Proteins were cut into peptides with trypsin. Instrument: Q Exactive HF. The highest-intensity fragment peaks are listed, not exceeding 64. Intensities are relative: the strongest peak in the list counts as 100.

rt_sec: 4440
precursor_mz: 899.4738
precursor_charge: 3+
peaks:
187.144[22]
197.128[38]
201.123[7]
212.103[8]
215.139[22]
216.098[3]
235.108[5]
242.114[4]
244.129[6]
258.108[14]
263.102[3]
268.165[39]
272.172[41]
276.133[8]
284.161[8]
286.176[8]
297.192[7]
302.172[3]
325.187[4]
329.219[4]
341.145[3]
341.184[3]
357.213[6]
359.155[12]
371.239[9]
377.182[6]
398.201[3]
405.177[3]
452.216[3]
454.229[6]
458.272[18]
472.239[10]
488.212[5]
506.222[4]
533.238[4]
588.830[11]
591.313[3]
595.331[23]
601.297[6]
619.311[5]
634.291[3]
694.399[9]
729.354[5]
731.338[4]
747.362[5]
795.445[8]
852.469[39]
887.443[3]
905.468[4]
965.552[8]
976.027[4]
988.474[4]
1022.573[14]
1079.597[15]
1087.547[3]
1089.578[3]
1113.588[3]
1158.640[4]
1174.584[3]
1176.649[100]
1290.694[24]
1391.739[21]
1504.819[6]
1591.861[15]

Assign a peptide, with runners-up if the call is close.
LTAADFQGTTVSLTNPGGIGTVHSVPR [confident]

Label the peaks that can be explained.
1176.65  y12
272.17  y2
268.17  b3-18
852.47  y8
197.13  b2-18
1290.69  y13
595.33  y5
215.14  b2
187.14  a2
1391.74  y14
458.27  y4
1591.86  y16
1079.60  y11
258.11  int. AAD
1022.57  y10
359.16  int. TAAD
588.83  y12(2+)
472.24  b5
694.40  y6
371.24  y3
212.10  int. NP
286.18  b3
965.55  y9
276.13  int. FQ
795.45  y7
284.16  int. SVP
201.12  int. TV
1504.82  y15
357.21  b4
454.23  b5-18
244.13  int. TAA
601.30  b6-18
619.31  b6
747.36  b7
235.11  int. DF-28
729.35  b7-18
988.47  b10-18
329.22  a4
325.19  int. PGGI
1158.64  y12-18
1087.55  b11-18
405.18  int. AADF
216.10  int. TN
302.17  int. TTV
591.31  a6
263.10  int. DF
1174.58  b12-18

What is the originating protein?
Multifunctional oxoglutarate decarboxylase/oxoglutarate dehydrogenase thiamine pyrophosphate-binding subunit/dihydrolipoyllysine-residue succinyltransferase subunit (NMQ05_11185, A0ACD4B2P6, Microbacterium maritypicum), residues 260 to 286 (shared; other genes: 1).

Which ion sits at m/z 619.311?
m/z 619.311 = b6; the first 6 residues (LTAADF), charge 1+.

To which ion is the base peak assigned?
m/z 1176.649 = y12; the last 12 residues (PGGIGTVHSVPR), charge 1+.